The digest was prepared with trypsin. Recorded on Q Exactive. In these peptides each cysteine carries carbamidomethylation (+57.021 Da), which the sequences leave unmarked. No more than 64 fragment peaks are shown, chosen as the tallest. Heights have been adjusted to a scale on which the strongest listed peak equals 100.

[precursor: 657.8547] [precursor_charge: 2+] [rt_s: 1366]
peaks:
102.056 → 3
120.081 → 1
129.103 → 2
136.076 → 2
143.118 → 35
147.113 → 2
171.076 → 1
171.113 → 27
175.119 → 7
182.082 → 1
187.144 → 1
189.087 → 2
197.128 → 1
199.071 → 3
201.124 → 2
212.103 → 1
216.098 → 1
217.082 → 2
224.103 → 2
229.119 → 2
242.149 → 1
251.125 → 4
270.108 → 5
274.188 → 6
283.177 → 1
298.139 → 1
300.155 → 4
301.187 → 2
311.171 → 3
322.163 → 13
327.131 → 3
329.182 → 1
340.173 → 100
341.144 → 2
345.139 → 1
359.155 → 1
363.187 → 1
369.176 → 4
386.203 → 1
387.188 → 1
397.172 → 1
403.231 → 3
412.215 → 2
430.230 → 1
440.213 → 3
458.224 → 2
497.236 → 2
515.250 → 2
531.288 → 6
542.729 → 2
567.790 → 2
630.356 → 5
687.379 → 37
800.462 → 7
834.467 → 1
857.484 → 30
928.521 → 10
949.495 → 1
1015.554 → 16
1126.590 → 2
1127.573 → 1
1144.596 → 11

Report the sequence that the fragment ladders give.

The neutral mass calculated from the precursor m/z 657.8547 and charge 2+ is 1313.695 Da.

Take water plus a proton (19.018) as the start and read the y series from the C-terminus:
y1 175.119: +156.101 = R
y2 274.188: +99.069 = V
y3 403.231: +129.043 = E
y4 531.288: +128.057 = Q
y5 630.356: +99.068 = V
y6 687.379: +57.023 = G
y7 800.462: +113.083 = L/I
y8 857.484: +57.022 = G
y9 928.521: +71.037 = A
y10 1015.554: +87.033 = S
y11 1144.596: +129.042 = E
Last y -> MH+ (whole peptide): 170.11 = a mass that would fit A + V, or G + L/I

Starting from a proton (1.007), the b series reads from the N-terminus:
b2 171.113: +170.106 = a mass that would fit A + V, or G + L/I
b3 300.155: +129.042 = E
b4 387.188: +87.033 = S
b5 458.224: +71.036 = A
b6 515.250: +57.026 = G

The steps fix {170.106}ESAGLGVQEVR, where a mass stands for residues that they leave open. I and L are not distinguished.

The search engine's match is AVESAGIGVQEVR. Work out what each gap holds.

AV weighs 170.106, for the gap of 170.106.
Whole peptide: calculated 1313.694 Da, measured 1313.695.

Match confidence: 99%
Ions assigned:
y1	175.119
y2	274.188
y3	403.231
y4	531.288
y5	630.356
y6	687.379
y7	800.462
y8	857.484
y9	928.521
y10	1015.554
y11	1144.596
b2	171.113
b3	300.155
b4	387.188
b5	458.224
b6	515.250
y3-NH3	386.203
y11-H2O	1126.590
y11-NH3	1127.573
b4-H2O	369.176
b5-H2O	440.213
b6-H2O	497.236
a2	143.118
a5	430.230
int ES-CO	189.087
int ES-H2O	199.071
int VE-CO	201.124
int SAG	216.098
int ES	217.082
int VE	229.119
int AGI	242.149
int SAGI	329.182
int ESAG	345.139
immonium E	102.056